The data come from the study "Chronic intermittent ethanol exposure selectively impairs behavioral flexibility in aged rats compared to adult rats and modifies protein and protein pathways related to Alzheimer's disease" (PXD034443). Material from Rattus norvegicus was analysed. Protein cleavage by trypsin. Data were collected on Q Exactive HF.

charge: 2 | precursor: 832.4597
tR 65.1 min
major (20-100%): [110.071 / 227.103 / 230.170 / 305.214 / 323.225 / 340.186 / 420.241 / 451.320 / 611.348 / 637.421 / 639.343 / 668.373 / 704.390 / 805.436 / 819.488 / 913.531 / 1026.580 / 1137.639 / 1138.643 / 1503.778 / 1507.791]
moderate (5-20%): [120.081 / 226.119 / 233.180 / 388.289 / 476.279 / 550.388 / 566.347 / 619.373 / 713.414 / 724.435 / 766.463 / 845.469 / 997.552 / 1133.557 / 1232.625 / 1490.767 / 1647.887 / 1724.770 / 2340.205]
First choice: (+304.21)-GNYPLFGC(+57.02)K(+304.21)
Probability: 99%
Theoretical neutral mass: 1662.9049 Da
Precursor error: -0.0 ppm
Backbone bonds with an ion: 5 of 8
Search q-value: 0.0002
Protein match: mRNA cap guanine-N(7) methyltransferase (Rnmt, Q5U2U7)
Measured neutral mass: 1662.905 Da
Order not shown by the fragments: G1-N2, P4-F6
Matched peaks:
immonium F	120.081
cleaved tag	305.214
y(1)	451.320
b(2)	476.279
y(2)	611.348
b(3)	639.343
y(3)	668.373